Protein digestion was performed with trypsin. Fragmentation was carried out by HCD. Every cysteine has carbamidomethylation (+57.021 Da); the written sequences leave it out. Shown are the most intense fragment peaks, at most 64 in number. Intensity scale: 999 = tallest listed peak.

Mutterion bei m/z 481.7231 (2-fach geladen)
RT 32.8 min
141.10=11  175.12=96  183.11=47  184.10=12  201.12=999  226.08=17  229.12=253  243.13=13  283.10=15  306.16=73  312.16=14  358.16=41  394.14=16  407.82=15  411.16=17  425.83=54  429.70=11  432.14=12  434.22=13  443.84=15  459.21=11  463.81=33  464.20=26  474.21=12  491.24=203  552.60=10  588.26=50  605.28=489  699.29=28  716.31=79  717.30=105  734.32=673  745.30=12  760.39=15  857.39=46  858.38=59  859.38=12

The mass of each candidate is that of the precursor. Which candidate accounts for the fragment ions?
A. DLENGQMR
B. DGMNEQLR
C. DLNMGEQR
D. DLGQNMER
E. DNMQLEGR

A, that is, DLENGQMR.

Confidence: very strong
Ion assignments:
* 201.12 = a2
* 734.32 = y6
* 605.28 = y5
* 229.12 = b2
* 491.24 = y4
* 717.30 = y6-NH3
* 175.12 = y1
* 716.31 = y6-H2O
* 306.16 = y2
* 588.26 = y5-NH3
* 358.16 = b3
* 434.22 = y3
* 243.13 = int LE
* 474.21 = y4-NH3